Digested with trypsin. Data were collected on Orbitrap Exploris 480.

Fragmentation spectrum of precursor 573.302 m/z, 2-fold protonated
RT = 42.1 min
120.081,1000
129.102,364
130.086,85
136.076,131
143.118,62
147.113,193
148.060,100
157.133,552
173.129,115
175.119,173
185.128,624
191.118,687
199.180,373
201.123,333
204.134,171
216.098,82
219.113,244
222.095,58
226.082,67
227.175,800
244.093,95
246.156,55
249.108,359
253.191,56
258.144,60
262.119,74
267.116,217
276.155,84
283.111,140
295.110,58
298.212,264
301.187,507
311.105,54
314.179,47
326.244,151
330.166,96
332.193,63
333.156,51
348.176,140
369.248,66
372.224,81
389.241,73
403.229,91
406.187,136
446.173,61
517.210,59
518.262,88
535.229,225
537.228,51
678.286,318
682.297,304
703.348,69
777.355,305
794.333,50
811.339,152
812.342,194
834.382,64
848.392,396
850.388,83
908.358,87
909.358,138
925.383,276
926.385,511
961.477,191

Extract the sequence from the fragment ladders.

The precursor's neutral mass is 1144.589 Da, given m/z 573.302 and charge 2+.

For the y series, read from the C-terminus and start from water plus a proton (19.018):
y1 147.113: +128.095 = K
y2 204.134: +57.021 = G
y3 332.193: +128.059 = Q
y4 403.229: +71.036 = A
y6 678.286: +275.057 = a mass that would fit C(+57.02) + D
y7 777.355: +99.069 = V
y8 848.392: +71.037 = A
y9 961.477: +113.085 = L/I
Interval from the last y ion to the full peptide (MH+): 184.12 = a mass that would fit A + L/I

For the b series, read from the N-terminus and start from a proton (1.007):
b2 185.128: +184.121 = a mass that would fit A + L/I
b3 298.212: +113.084 = L/I
b4 369.248: +71.036 = A

Together the steps give <184.121>LAV<275.057>AQGK, with each open stretch written as its mass. L stands for leucine or isoleucine, which have the same mass.

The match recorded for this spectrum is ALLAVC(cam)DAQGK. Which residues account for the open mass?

AL weighs 184.121, for the gap of 184.121.
C(cam)D weighs 275.058, for the gap of 275.057.
The peptide's calculated mass is 1144.591 Da.

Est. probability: 0.99
What each peak is: y1 (147.113), y2 (204.134), y3 (332.193), y4 (403.229), y6 (678.286), y7 (777.355), y8 (848.392), y9 (961.477), b2 (185.128), b3 (298.212), b4 (369.248), y1-H2O (129.102), y1-NH3 (130.086), y3-H2O (314.179), a2 (157.133), internal AVC(cam)D (446.173)
Likely co-fragmented peptide: AFNEFEC(cam)AR, 2+, precursor 572.25. Ions: y1 (175.119), b2 (219.113), y2 (246.156), b3 (333.156), y3 (406.187), y4 (535.229), y5 (682.297), y6 (811.339), y7 (925.383)